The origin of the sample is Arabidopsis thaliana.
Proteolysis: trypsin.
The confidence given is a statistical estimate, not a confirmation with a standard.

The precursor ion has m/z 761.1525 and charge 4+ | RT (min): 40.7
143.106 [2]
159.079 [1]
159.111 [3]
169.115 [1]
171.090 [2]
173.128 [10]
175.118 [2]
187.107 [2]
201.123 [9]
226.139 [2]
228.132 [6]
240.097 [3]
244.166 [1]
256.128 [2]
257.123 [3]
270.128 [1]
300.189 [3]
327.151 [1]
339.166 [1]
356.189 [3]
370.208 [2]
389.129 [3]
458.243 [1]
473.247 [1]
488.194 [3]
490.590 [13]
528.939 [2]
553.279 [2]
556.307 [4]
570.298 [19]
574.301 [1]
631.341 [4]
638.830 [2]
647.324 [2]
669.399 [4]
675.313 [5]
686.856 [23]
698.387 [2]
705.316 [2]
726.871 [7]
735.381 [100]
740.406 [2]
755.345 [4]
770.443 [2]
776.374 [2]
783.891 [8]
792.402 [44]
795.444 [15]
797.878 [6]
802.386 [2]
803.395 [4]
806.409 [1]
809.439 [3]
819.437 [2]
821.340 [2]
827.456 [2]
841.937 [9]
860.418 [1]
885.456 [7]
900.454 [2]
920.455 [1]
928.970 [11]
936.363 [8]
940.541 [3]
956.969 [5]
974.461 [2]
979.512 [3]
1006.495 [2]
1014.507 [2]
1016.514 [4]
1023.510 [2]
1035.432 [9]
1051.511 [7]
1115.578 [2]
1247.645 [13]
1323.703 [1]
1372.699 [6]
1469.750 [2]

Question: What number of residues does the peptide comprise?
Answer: A total of 29 residues.

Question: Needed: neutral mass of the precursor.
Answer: First m/z − 1.00728, then × 4: 3040.581 Da.

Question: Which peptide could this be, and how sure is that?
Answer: {"SIVQQLTGLGSTSSVNPPQTNHPKPPNSR": "99%"}

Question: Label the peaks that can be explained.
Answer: int SV-CO 159.11 | a(2)+ 173.13 | y(1)+ 175.12 | int SV 187.11 | b(2)+ 201.12 | int VQ 228.13 | int QQ 257.12 | b(3)+ 300.19 | int VQQ 356.19 | int QQL 370.21 | y(12)+++ 458.24 | y(4)+ 473.25 | y(13)+++ 490.59 | y(5)-NH3+ 553.28 | b(5)+ 556.31 | y(5)+ 570.30 | y(10)++ 574.30 | b(6)+ 669.40 | y(12)++ 686.86 | y(6)+ 698.39 | y(13)-NH3++ 726.87 | y(13)++ 735.38 | b(7)+ 770.44 | y(14)-NH3++ 783.89 | y(14)++ 792.40 | y(7)+ 795.44 | b(8)-H2O+ 809.44 | b(8)+ 827.46 | y(15)++ 841.94 | y(16)++ 885.46 | y(17)-NH3++ 920.46 | y(17)++ 928.97 | b(9)+ 940.54 | y(19)-NH3++ 1014.51 | y(20)++ 1051.51 | y(12)+ 1372.70 | y(13)+ 1469.75

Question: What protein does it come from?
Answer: (thale cress) hypothetical protein (AT9943_LOCUS21478, A0A7G2FKV9), residues 159 to 187; number of other genes with the same peptide: 2.

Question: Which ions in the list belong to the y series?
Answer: y1, y4, y5, y6, y7, y10, y12, y13, y14, y15, y16, y17 and y20.

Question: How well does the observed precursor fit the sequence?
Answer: Expected m/z 761.1495; deviation +3.9 ppm.